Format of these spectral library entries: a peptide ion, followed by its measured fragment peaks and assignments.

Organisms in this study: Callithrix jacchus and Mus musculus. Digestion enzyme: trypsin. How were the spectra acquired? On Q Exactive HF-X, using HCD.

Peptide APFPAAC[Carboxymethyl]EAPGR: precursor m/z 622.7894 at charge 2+
MZ 86.097 intensity 45.2
MZ 101.071 intensity 13.9
MZ 102.055 intensity 7.7 annotation imm E
MZ 110.071 intensity 27.6
MZ 120.081 intensity 78.0 annotation imm F
MZ 129.102 intensity 20.4
MZ 136.075 intensity 21.1
MZ 141.102 intensity 57.3 annotation a2
MZ 147.113 intensity 11.6
MZ 169.097 intensity 100.0 annotation b2
MZ 175.119 intensity 22.5 annotation y1
MZ 189.087 intensity 12.9
MZ 199.071 intensity 16.9
MZ 215.139 intensity 14.7
MZ 217.133 intensity 20.9 annotation int PF-CO
MZ 240.134 intensity 9.6 annotation int PAA
MZ 241.081 intensity 11.4
MZ 244.165 intensity 8.4
MZ 245.128 intensity 14.9 annotation int PF
MZ 247.110 intensity 50.0
MZ 263.069 intensity 11.1
MZ 316.165 intensity 20.2 annotation b3
MZ 329.193 intensity 10.5 annotation y3
MZ 331.197 intensity 9.0
MZ 342.129 intensity 50.1
MZ 360.140 intensity 14.0
MZ 400.230 intensity 17.0 annotation y4
MZ 441.197 intensity 10.1
MZ 465.209 intensity 32.5 annotation y9²⁺
MZ 514.297 intensity 7.6
MZ 637.289 intensity 13.4
MZ 638.290 intensity 13.8
MZ 690.285 intensity 17.9 annotation y6
MZ 761.321 intensity 27.2 annotation y7
MZ 784.356 intensity 30.3
MZ 785.360 intensity 54.1
MZ 832.355 intensity 21.8 annotation y8
MZ 884.430 intensity 8.8
MZ 929.412 intensity 91.9 annotation y9
MZ 1076.479 intensity 16.5 annotation y10
Reliability: 99%

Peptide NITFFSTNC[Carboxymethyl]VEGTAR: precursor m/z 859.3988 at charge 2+
MZ 120.081 intensity 29.5 annotation imm F
MZ 129.102 intensity 16.7
MZ 136.075 intensity 13.9
MZ 141.102 intensity 6.6
MZ 147.112 intensity 9.7
MZ 155.117 intensity 10.4
MZ 175.119 intensity 21.7 annotation y1
MZ 183.112 intensity 13.3
MZ 200.139 intensity 100.0 annotation a2
MZ 201.124 intensity 6.2
MZ 215.138 intensity 7.4 annotation int IT
MZ 216.096 intensity 6.4 annotation int TN
MZ 221.128 intensity 26.8 annotation int TF-CO
MZ 228.134 intensity 58.4 annotation b2
MZ 246.155 intensity 7.4 annotation y2
MZ 249.123 intensity 20.3 annotation int TF
MZ 267.146 intensity 6.9
MZ 304.193 intensity 14.0
MZ 311.170 intensity 58.9 annotation b3-H2O
MZ 316.164 intensity 8.0
MZ 329.181 intensity 28.9 annotation b3
MZ 404.225 intensity 24.7 annotation y4
MZ 458.239 intensity 17.7 annotation b4-H2O
MZ 486.305 intensity 6.7
MZ 533.268 intensity 12.9 annotation y5
MZ 632.333 intensity 9.7 annotation y6
MZ 654.391 intensity 36.3
MZ 793.347 intensity 12.7 annotation y7
MZ 856.460 intensity 6.4
MZ 904.470 intensity 12.6
MZ 907.389 intensity 17.7 annotation y8
MZ 927.490 intensity 8.3
MZ 1008.440 intensity 23.0 annotation y9
MZ 1017.554 intensity 12.4
MZ 1077.469 intensity 5.8 annotation y10-H2O
MZ 1095.470 intensity 61.3 annotation y10
MZ 1194.561 intensity 8.4
MZ 1242.537 intensity 51.9 annotation y11
MZ 1389.605 intensity 30.0 annotation y12
MZ 1490.653 intensity 29.4 annotation y13
Reliability: 99%

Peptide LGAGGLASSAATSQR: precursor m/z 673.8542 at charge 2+
MZ 101.071 intensity 51.1 annotation imm Q
MZ 102.055 intensity 6.8
MZ 110.071 intensity 35.2
MZ 122.081 intensity 6.9
MZ 129.102 intensity 14.9
MZ 136.075 intensity 6.8
MZ 143.117 intensity 9.1 annotation a2
MZ 147.113 intensity 7.2
MZ 156.076 intensity 100.0
MZ 171.112 intensity 16.2 annotation b2
MZ 175.118 intensity 34.4 annotation y1
MZ 185.092 intensity 6.9
MZ 201.087 intensity 5.8
MZ 231.114 intensity 7.4
MZ 242.149 intensity 11.3 annotation b3
MZ 251.147 intensity 5.4
MZ 259.107 intensity 7.7
MZ 269.160 intensity 45.4
MZ 271.176 intensity 5.5
MZ 304.194 intensity 23.9
MZ 328.198 intensity 8.2 annotation a5
MZ 356.193 intensity 9.0 annotation b5
MZ 379.208 intensity 7.4
MZ 380.194 intensity 7.1
MZ 387.165 intensity 32.2
MZ 397.217 intensity 7.4
MZ 405.174 intensity 39.5
MZ 441.280 intensity 10.4
MZ 460.243 intensity 6.9
MZ 461.241 intensity 12.8
MZ 489.268 intensity 6.7
MZ 518.261 intensity 7.2
MZ 523.012 intensity 14.0
MZ 633.323 intensity 5.7
MZ 655.318 intensity 21.0
MZ 656.334 intensity 12.5
MZ 807.394 intensity 21.0 annotation y8
MZ 878.433 intensity 28.5 annotation y9
MZ 991.514 intensity 6.3 annotation y10
MZ 1048.507 intensity 5.9
Reliability: 99%